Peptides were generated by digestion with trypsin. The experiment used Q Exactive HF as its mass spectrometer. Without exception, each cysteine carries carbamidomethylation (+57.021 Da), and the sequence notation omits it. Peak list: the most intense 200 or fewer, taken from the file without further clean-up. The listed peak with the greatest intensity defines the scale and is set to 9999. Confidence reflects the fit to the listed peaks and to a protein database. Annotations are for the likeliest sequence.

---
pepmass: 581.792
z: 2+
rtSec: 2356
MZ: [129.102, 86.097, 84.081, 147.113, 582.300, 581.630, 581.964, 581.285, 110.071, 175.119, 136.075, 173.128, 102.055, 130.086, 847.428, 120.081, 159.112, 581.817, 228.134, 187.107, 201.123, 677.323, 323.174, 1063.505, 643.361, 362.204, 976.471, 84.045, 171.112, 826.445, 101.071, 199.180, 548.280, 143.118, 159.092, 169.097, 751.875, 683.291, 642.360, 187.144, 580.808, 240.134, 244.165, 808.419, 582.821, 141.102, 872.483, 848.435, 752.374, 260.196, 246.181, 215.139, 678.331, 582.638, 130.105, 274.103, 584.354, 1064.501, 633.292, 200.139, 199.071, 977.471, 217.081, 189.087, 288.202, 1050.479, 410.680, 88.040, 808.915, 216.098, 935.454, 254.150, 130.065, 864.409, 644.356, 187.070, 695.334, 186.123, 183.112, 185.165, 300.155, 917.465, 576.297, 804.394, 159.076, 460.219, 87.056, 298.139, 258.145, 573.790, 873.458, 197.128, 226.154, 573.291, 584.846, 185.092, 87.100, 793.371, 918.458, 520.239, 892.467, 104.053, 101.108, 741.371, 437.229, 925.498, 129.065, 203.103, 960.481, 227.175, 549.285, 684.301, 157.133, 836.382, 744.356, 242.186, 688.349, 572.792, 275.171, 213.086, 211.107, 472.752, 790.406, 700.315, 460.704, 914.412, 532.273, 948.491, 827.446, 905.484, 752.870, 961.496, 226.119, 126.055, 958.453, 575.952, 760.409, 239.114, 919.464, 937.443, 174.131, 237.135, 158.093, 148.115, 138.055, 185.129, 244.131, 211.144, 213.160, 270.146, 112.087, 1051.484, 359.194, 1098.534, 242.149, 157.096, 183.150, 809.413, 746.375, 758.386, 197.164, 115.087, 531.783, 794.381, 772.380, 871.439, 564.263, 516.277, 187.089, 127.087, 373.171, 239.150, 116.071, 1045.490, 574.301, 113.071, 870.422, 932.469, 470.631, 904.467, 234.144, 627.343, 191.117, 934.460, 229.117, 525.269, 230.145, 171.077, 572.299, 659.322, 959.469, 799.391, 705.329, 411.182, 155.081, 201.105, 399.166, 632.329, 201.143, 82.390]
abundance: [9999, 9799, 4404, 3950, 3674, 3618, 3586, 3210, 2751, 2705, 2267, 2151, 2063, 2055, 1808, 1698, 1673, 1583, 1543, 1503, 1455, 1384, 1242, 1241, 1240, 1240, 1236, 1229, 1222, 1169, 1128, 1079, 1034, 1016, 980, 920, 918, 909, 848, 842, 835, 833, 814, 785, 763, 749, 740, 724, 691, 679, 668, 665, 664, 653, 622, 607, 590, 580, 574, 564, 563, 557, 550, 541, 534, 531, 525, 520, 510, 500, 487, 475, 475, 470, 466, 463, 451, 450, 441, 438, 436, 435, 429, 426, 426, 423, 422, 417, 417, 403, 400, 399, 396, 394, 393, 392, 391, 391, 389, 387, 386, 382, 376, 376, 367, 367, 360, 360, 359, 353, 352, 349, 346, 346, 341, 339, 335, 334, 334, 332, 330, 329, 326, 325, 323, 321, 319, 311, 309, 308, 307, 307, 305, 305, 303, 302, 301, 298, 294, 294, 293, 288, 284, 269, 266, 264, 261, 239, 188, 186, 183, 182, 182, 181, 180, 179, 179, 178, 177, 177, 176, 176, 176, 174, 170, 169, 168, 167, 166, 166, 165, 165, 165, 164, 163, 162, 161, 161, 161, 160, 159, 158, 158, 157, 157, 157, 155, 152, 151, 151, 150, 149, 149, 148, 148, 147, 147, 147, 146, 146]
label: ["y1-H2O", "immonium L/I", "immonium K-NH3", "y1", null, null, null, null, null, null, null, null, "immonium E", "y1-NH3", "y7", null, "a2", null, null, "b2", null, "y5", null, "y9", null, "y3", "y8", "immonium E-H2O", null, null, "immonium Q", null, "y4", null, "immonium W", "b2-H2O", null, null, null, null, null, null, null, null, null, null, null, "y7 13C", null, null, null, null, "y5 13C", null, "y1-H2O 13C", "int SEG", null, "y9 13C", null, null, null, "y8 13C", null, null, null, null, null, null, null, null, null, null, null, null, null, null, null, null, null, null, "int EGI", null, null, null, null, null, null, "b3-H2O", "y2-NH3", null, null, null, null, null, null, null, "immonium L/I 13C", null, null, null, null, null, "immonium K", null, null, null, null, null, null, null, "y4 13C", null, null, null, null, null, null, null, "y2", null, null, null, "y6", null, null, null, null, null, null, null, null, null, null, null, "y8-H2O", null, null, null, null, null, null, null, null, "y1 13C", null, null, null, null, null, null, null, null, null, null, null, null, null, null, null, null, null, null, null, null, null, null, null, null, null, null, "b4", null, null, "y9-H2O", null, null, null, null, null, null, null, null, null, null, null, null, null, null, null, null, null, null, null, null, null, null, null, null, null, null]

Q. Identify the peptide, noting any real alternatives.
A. VSEGIEWSQK
Certainty: 0.99
Alternatives: none

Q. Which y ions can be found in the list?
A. y1, y2, y3, y4, y5, y6, y7, y8 and y9.